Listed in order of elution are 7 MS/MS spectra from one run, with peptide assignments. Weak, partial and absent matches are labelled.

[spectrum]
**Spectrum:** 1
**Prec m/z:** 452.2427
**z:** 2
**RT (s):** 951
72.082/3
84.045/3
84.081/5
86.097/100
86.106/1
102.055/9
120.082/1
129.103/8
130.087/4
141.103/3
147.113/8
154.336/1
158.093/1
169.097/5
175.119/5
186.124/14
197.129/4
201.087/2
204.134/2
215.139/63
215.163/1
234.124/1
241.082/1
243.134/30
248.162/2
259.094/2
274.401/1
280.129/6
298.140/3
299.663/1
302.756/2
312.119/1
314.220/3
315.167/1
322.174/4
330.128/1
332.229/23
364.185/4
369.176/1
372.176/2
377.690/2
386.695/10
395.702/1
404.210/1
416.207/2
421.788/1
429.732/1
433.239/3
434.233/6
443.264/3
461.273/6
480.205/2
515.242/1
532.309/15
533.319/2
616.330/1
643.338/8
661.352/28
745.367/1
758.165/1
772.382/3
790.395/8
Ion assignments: Imm-V 72.08, Imm-E-H2O 84.05, Imm-K-NH3 84.08, Imm-L/I 86.10, Imm-E 102.06, y1-H2O 129.10, y1-NH3 130.09, y1 147.11, a2 215.14, internal EE-H2O 241.08, b2 243.13, y2 248.16, internal EE 259.09, y7-H2O²⁺ 322.17, b3 372.18, y8-H2O²⁺ 386.70, y8²⁺ 395.70, y6 532.31, y7-H2O 643.34, y7 661.35, y8-H2O 772.38, y8 790.40
Top hit: LEEGVAGTK (20%) / ELEGVAGTK (10%)
The order of two neighbouring residues is in doubt.

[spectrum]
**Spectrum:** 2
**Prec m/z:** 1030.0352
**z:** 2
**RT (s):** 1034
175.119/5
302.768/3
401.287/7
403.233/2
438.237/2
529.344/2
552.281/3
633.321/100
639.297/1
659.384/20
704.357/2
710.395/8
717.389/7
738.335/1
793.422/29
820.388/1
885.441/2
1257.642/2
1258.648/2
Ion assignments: no ion series assigned
Top hit: no peptide assigned

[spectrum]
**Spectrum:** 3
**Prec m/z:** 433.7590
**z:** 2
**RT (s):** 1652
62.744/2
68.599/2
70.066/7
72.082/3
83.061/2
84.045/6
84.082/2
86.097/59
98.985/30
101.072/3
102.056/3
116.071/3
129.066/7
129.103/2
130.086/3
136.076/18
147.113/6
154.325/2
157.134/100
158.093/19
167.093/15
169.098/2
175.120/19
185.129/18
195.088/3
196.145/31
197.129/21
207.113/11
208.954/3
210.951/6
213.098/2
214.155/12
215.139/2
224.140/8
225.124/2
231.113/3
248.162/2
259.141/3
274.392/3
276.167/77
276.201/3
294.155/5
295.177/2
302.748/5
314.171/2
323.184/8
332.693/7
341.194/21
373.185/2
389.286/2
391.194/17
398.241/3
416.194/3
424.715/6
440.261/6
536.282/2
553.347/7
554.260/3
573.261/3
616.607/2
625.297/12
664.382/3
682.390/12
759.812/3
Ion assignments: no ion series assigned
Top hit: unknown

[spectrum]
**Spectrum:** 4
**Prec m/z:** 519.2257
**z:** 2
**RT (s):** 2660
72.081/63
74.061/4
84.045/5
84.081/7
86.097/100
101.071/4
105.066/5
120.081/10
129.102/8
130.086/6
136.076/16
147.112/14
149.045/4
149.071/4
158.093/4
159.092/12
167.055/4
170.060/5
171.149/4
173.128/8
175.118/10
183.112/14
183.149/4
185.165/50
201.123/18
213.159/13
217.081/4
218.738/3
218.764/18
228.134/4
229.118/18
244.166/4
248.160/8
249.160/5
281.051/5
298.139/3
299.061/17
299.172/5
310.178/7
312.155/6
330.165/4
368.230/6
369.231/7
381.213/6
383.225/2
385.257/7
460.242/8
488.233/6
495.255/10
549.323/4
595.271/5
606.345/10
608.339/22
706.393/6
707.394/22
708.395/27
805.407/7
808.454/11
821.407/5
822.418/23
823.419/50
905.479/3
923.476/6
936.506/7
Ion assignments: Imm-T 74.06, Imm-E-H2O 84.05, Imm-K-NH3 84.08, y1-H2O 129.10, y1-NH3 130.09, y1 147.11, Imm-W 159.09, y2 248.16, y4 460.24
Top hit: WMMEPDTK (45%)

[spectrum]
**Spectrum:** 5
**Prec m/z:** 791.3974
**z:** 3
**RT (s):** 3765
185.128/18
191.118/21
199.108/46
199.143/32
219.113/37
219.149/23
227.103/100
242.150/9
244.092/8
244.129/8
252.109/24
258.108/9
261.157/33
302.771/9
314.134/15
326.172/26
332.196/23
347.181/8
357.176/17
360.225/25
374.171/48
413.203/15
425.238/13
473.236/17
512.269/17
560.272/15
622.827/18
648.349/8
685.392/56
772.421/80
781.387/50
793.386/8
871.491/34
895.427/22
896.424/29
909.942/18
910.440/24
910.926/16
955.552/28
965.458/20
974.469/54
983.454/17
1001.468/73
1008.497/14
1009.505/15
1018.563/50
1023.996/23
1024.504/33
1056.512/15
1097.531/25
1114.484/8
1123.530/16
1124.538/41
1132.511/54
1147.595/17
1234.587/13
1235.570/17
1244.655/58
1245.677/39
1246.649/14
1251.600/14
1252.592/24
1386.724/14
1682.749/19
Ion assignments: no ion series assigned
Top hit: no peptide assigned

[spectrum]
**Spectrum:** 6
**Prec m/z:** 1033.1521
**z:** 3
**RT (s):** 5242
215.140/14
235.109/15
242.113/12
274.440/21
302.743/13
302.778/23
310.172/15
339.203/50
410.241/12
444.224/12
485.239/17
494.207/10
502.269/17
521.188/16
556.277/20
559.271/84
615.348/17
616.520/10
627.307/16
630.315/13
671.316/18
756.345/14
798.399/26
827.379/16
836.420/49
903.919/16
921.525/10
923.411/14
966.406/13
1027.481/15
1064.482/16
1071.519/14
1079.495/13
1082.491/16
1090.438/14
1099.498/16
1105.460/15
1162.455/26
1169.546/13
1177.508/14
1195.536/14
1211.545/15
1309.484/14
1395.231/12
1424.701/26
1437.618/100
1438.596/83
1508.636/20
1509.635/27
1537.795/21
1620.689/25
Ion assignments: no ion series assigned
Top hit: no confident match

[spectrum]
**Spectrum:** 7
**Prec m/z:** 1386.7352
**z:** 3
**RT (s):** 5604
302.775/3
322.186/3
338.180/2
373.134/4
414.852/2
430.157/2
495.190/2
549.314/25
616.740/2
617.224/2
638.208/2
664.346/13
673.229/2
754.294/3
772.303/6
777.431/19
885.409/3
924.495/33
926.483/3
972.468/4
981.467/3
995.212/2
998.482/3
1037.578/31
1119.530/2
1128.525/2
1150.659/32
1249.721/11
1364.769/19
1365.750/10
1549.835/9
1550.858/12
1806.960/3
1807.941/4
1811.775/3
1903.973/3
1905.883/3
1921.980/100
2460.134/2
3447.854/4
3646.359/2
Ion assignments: no ion series assigned
Top hit: unknown

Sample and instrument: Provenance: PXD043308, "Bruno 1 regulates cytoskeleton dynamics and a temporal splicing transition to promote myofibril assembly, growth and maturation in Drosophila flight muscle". In terms of species, the sample is from Drosophila melanogaster. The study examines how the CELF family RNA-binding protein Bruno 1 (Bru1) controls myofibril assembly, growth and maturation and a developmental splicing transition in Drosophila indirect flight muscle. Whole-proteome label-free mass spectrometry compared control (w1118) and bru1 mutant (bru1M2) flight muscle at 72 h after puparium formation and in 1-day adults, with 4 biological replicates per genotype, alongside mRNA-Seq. Dissected flight muscle (30 flies per sample) processed with iST kit (trypsin); peptides separated on 25 cm C18 nanoLC column, 100 min gradient; Q Exactive HF, data-dependent top-10 acquisition, label-free. Conditions of this sample: material: flight muscle. Peptides were produced with trypsin as the protease. Acquisition: HCD on Q Exactive HF.